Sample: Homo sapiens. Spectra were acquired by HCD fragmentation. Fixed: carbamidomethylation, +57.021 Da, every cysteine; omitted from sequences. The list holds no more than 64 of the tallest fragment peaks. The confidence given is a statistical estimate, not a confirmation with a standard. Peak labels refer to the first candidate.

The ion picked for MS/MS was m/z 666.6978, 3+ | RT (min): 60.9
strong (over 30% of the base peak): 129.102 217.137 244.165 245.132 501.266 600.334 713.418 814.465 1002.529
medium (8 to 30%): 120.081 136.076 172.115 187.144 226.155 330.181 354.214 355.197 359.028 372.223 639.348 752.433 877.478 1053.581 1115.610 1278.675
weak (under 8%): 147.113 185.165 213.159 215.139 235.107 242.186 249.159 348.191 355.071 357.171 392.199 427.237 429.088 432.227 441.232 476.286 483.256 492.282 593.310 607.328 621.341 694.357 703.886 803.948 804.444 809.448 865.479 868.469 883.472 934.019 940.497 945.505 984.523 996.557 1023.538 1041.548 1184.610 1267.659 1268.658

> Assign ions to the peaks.
y1 +K 147.113, y2 +P 244.165, y3 +Q 372.223, y4 +E 501.266, y5 +V 600.334, y6 +L 713.418, y7 +T 814.465, y8 +M 945.505, y9 +G 1002.529, y10 +L 1115.610, y11 +Y 1278.675, y12++ +K 703.886, y14++ +SL 803.948, y15++ +F 877.478, y16++ +L 934.019, b2 +ML 245.132, b3 +F 392.199, b7 883.472, b8 +L 996.557, b9 +G 1053.581, b10 +M 1184.610, y1-H2O 129.102, y2-H2O 226.155, y3-H2O 354.214, y3-NH3 355.197, y4-H2O 483.256, y9-H2O 984.523, y15-H2O++ 868.469, b11-H2O 1267.659, a2 217.137, int(LV-CO) 185.165, int(TL-CO) 187.144, int(LV) 213.159, int(TL) 215.139, int(FS) 235.107, int(LK) 242.186, int(LFS-H2O) 330.181, int(LFS) 348.191, int(FSLK) 476.286, int(SLKY) 492.282, F immonium 120.081, Y immonium 136.076, y14++ isotope 804.444, b11-H2O isotope 1268.658

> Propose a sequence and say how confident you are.
MLFSLKYLGMTLVEQPK
Confidence in the match: secure

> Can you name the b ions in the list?
b2, b3, b7, b8, b9 and b10.

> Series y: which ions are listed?
y1, y2, y3, y4, y5, y6, y7, y8, y9, y10, y11, y12, y14, y15 and y16.

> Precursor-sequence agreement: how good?
Error in ppm: -0.7 (calculated m/z 666.6983).